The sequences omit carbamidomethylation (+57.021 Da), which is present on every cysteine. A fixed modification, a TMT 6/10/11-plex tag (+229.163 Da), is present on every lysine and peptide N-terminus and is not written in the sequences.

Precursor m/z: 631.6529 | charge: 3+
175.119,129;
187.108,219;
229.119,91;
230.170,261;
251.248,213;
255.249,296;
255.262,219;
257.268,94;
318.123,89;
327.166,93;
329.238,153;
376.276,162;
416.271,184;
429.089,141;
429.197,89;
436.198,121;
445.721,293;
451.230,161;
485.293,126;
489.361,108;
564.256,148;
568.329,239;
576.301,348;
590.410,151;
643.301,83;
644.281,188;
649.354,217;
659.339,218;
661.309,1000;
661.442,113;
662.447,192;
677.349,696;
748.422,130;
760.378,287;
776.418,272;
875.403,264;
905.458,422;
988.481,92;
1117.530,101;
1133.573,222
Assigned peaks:
661.309	y5
677.349	b4
905.458	b6
576.301	b3
760.378	y6
776.418	b5
875.403	y7
230.170	cleaved tag
1133.573	b8
649.354	a4
644.281	y5-NH3
416.271	b2
329.238	b1
564.256	y4
748.422	a5
175.119	y1
436.198	y3
1117.530	y9
327.166	internal PQT
988.481	y8
229.119	internal VE
429.197	y7-H2O++
318.123	y2-NH3
643.301	y5-H2O
Shortlist:
* VSCTVEIDVPQTCR [99%]
Calculated mass: 1891.9335 Da
Share of listed intensity explained: 66%
Bonds covered: 12 of 13
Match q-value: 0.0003
Source protein: Vitellogenin domain-containing protein (A0A3Q2C9I7)
Position in protein: 66-79
Observed mass: 1891.937 Da
Stretches of unproven order: T12-C13

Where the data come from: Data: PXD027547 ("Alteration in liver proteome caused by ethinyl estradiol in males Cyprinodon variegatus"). Biological source: Cyprinodon variegatus. Experimental condition: run type: fraction series; material: liver; sex: male; TMT mix: 5 ethinyl estradiol 100 ng/L pools and 5 solvent control (DMSO) pools; time: 7 days exposure. Protease used: trypsin. The experiment used LTQ Orbitrap Elite as its mass spectrometer.